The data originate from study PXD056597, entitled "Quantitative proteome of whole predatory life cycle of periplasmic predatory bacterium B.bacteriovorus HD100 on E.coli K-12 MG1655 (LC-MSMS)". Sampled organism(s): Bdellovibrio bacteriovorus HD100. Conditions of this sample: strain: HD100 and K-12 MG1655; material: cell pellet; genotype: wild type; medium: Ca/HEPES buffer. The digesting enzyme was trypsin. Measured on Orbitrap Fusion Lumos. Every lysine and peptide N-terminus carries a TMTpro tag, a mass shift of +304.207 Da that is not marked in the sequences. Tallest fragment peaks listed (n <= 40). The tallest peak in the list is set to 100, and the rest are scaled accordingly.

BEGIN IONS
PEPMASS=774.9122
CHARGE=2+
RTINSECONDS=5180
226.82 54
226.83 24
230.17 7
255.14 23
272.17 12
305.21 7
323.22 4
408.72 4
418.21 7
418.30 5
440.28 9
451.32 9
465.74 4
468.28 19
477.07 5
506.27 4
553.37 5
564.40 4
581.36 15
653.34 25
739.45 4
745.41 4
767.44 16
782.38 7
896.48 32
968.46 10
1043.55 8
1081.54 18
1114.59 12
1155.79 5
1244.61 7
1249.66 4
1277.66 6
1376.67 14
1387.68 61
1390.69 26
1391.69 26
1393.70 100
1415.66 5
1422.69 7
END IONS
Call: YLWEFAYPR
Assignment confidence: 99%
Monoisotopic mass: 1547.8097 Da | Error: +0.1 ppm | Bond coverage: 7 of 8 | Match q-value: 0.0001 | Protein match: Soluble lytic murein transglycosylase (Bd2711, Q6MJQ8) | Position in protein: 602-610 | Taxon: Bdellovibrio bacteriovorus | Precursor neutral mass: 1547.810 Da
Labelled peaks:
ion	m/z
y2-17	255.14
y2	272.17
intact tag	305.21
y3-17	418.21
a1	440.28
b1	468.28
y4	506.27
a2	553.37
b2	581.36
y5	653.34
a3	739.45
b3	767.44
y6	782.38
b4	896.48
y7	968.46
b5	1043.55
y8	1081.54
b6	1114.59
a7	1249.66
b7	1277.66